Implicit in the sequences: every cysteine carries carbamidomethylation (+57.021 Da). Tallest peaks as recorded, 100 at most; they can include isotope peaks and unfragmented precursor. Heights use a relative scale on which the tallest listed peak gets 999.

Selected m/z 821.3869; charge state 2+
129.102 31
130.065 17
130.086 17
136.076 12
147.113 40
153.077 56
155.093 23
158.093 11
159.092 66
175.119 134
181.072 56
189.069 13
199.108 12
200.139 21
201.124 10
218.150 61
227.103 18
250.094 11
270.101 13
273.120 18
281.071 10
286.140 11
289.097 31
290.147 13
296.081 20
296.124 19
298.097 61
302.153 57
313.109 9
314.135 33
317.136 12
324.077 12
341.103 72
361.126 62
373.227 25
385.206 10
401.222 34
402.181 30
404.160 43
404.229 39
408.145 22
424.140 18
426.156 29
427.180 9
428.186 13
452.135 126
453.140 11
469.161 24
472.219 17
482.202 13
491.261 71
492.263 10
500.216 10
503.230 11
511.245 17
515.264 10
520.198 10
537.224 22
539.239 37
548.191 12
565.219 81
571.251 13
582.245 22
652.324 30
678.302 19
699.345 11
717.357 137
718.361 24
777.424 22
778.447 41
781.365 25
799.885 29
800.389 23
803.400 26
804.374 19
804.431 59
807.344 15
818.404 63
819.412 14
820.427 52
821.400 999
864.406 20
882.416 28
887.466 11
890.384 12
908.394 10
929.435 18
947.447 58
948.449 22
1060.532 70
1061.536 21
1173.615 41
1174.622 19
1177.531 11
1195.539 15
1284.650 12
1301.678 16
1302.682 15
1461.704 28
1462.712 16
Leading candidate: (carb)-HCQLLETPESWAK, very high
Modified residues: carbamylation on the N-terminus
Chemical formula: C71H108N20O23S
Monoisotopic mass: 1640.7617 Da
Error: -1.5 ppm
Bond coverage: 11 of 12
Neutral mass: 1640.759 Da
Order not shown by the fragments: P8-E9
Peak annotations: y1-H2O (129.102), y1-NH3 (130.086), y1 (147.113), a1 (153.077), imm W (159.092), b1 (181.072), internal-TP (199.108), y2-H2O (200.139), y2-NH3 (201.124), y2 (218.150), internal-PE (227.103), internal-CQ (289.097), internal-PES-H2O (296.124), a2 (313.109), internal-PES (314.135), b2 (341.103), internal-CQL (402.181), y3 (404.229), b3-NH3 (452.135), b3-NH3+i (453.140), b3 (469.161), y4 (491.261), y4+i (492.263), internal-PESW (500.216), b8-NH3^2 (503.230), internal-CQLL (515.264), b4-NH3 (565.219), internal-PESWA (571.251), b4 (582.245), b5-NH3 (678.302), y6-H2O (699.345), y6 (717.357), y6+i (718.361), b6-NH3 (807.344), y7 (818.404), y7+i (819.412), b7-NH3 (908.394), y8-H2O (929.435), y8 (947.447), y8+i (948.449), y9 (1060.532), y9+i (1061.536), y10 (1173.615), y10+i (1174.622), y11-NH3 (1284.650), y11 (1301.678), y11+i (1302.682), y12 (1461.704), y12+i (1462.712)

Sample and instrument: Source organism: Homo sapiens. Digest: trypsin. The technique used to fragment the peptides was HCD.